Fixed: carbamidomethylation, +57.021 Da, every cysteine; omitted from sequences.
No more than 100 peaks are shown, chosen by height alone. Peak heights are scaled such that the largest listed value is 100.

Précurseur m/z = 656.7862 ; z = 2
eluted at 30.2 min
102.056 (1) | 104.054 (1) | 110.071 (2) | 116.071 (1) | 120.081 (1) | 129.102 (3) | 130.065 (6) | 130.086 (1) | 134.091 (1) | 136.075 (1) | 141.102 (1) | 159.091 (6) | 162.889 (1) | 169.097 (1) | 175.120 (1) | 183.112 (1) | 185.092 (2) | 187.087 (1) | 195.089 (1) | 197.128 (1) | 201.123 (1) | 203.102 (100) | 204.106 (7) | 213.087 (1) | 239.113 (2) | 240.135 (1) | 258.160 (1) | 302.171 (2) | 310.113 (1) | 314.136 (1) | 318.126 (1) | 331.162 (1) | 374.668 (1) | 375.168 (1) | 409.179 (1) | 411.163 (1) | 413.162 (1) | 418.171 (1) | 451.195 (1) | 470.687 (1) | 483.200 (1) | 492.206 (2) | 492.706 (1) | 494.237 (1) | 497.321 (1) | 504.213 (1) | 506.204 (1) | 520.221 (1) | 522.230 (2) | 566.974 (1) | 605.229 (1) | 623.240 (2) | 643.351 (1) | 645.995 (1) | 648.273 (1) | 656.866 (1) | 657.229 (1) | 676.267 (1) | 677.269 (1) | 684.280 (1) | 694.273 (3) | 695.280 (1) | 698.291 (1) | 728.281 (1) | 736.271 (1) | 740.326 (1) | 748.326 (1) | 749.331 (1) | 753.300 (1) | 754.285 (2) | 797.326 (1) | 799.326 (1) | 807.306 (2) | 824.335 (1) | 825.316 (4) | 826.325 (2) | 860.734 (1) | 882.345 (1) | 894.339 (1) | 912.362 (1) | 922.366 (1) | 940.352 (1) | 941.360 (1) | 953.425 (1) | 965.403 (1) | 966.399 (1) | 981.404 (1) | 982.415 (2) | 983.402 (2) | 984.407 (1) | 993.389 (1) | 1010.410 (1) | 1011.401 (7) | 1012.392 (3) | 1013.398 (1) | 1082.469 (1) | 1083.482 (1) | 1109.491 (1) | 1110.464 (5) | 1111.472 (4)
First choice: APDTHGN[+0.9840]MWVPS
Conf.: strong, 85%
Molecular formula: C57H81N15O19S | Calculated mass: 1311.5554 Da | Error: +1.9 ppm | Share of listed intensity explained: 78% | Cleavages seen: 6 of 11 | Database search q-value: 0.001 | Organism: Homo sapiens | Stretches of unproven order: A1-P2, D3-H5, G6-N7, P11-S12
Interpreted peaks: 203.102 y2, 1011.401 b9, 204.106 y2 M+1, 159.091 Imm-W, 1110.464 b10, 825.316 b8, 1111.472 b10 M+1, 694.273 b7, 623.240 int PDTHGN[+0.9840], 185.092 y2-H2O, 826.325 b8 M+1, 110.071 Imm-H, 983.402 a9, 239.113 int TH, 302.171 y3, 522.230 b5, 807.306 b8-H2O, 1082.469 a10, 993.389 b9-H2O, 1083.482 a10 M+1, 310.113 int HGN[+0.9840], 676.267 b7-H2O, 504.213 b5-H2O, 141.102 a2, 695.280 b7 M+1, 451.195 int PDTH, 984.407 a9 M+1, 213.087 int PD, 506.204 b9(2+), 494.237 a5, 797.326 a8, 648.273 parent-NH3(2+), 314.136 int PDT, 169.097 b2, 318.126 int MW, 411.163 int DTHG, 413.162 b8(2+), 104.054 Imm-M, 197.128 int VP, 195.089 int HG, 677.269 b7-H2O M+1

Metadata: Derived from Homo sapiens. Anti-FLAG immunoprecipitation of FLAG-TDP1 from MCF-7 cells; gel band reduced (TCEP), alkylated (iodoacetamide), in-gel trypsin digestion, C18 cleanup; label-free LC-MS/MS on a Q Exactive. Cleavage enzyme: trypsin. Acquisition details: instrument Q Exactive, fragmentation HCD.